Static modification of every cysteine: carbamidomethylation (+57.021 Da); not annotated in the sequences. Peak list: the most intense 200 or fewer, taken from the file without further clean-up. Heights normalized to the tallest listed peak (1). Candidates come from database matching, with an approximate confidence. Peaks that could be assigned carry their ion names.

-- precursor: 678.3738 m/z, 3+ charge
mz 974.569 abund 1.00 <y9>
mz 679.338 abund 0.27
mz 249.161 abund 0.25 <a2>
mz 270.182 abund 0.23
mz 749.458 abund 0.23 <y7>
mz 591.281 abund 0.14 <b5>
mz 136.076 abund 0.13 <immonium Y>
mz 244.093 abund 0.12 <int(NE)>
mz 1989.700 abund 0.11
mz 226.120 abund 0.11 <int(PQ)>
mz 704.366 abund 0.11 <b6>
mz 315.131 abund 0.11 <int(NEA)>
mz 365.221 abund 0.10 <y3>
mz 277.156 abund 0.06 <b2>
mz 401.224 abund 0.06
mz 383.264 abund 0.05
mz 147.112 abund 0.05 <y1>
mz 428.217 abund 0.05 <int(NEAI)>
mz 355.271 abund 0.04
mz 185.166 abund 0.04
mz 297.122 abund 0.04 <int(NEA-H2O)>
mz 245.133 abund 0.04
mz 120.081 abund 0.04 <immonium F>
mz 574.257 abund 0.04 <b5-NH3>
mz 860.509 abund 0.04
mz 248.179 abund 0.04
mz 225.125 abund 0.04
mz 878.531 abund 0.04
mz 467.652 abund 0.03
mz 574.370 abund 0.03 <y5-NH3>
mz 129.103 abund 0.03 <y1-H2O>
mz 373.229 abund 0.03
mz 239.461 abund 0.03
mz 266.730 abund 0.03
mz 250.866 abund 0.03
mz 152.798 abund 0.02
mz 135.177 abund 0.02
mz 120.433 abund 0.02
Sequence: LYNEAIQLNPQSALLFAK
Confidence in the match: high, 90%
Other contenders: none found
Elemental formula: C94H149N23O27
Precursor mass error: +0.1 ppm
Bond coverage: 7 of 17
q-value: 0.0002
Neutral mass: 2032.100 Da
Residues the ladder does not order: L1-Y2, N3-A5, Q7-N9, P10-Q11, S12-L15, F16-A17

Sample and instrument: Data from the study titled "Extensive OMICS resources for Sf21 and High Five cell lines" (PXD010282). Organisms in this study: Spodoptera frugiperda and Trichoplusia ni. Conditions of this sample: strain: High Five; material: cells; extract: tryptic peptides, high pH reversed-phase prefractionated; method: MaxQuant Andromeda peak list, HCD FTMS. Proteins were digested with trypsin. Charge deconvolution was applied to those fragments whose charge was readable.